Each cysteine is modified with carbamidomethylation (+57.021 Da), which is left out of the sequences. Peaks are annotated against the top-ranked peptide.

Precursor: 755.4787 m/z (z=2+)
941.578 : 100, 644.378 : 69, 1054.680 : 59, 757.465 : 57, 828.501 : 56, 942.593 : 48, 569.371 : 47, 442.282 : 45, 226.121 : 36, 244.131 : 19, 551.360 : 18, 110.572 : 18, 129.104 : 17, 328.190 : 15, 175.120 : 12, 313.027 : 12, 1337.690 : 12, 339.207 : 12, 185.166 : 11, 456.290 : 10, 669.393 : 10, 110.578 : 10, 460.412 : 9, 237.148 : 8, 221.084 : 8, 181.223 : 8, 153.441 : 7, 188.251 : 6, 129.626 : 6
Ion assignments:
mz,ion
175.120,y1 +R
644.378,y6
757.465,y7 +L
828.501,y8 +A
941.578,y9 +L
1054.680,y10 +L
328.190,b3 +IVD
456.290,b4 +K
569.371,b5 +L
551.360,b5-H2O
185.166,a2
244.131,internal DK
Putative peptide: IVDKLLALGLVAER
Probability correct: 0.99
Calculated monoisotopic mass: 1508.9290 Da; Precursor error: +9.2 ppm; Source protein: Protein timeless homolog (TIMELESS, Q9UNS1); Position in protein: 927-940; Taxon: Homo sapiens; Stretches of unproven order: I1-D3, G9-E13

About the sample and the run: The specimen is from Homo sapiens. The protein sample was treated with trypsin for digestion. Peptides were fragmented with HCD.